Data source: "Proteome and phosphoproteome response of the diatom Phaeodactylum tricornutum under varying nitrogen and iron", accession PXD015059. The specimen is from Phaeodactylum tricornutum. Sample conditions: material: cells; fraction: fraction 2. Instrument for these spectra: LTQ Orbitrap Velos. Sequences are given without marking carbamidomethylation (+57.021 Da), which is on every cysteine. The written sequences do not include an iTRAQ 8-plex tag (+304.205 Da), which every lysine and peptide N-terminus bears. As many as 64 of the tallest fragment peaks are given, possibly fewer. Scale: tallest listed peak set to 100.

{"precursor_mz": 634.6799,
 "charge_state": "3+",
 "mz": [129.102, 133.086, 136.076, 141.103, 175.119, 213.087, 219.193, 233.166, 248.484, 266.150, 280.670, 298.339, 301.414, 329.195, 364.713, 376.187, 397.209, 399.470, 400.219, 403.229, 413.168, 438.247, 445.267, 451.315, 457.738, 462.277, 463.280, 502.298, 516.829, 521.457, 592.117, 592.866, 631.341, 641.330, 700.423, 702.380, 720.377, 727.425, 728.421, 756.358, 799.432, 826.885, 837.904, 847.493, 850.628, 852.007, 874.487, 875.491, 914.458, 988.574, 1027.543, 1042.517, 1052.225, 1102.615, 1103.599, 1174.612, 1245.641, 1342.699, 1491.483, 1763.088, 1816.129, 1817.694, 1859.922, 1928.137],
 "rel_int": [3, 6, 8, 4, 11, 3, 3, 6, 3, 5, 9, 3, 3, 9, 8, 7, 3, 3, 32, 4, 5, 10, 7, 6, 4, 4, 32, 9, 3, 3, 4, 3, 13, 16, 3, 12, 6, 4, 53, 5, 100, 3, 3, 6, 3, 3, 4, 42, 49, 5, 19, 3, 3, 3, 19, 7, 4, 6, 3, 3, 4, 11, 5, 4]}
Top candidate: SAPPAFLDPAEVLDR
Reliability: secure, 99%
Calculated monoisotopic mass: 1901.0201 Da; Matched intensity: 74%; Precursor neutral mass: 1901.018 Da; Order not fixed by the main ion series: S1-A2, L13-D14
Ion assignments: 175.119 y1, 213.087 internal DP, 266.150 internal APP, 376.187 internal FLD, 397.209 internal LDPA, 400.219 y7²⁺, 403.229 y3, 413.168 internal DPAE, 445.267 b2-H2O, 457.738 y8²⁺, 463.280 b2, 502.298 y4, 631.341 y5, 641.330 internal PPAFLD, 700.423 a5, 702.380 y6, 720.377 y13²⁺, 728.421 b5, 799.432 y7, 847.493 a6, 875.491 b6, 914.458 y8, 988.574 b7, 1027.543 y9, 1103.599 b8, 1174.612 y10, 1245.641 y11, 1342.699 y12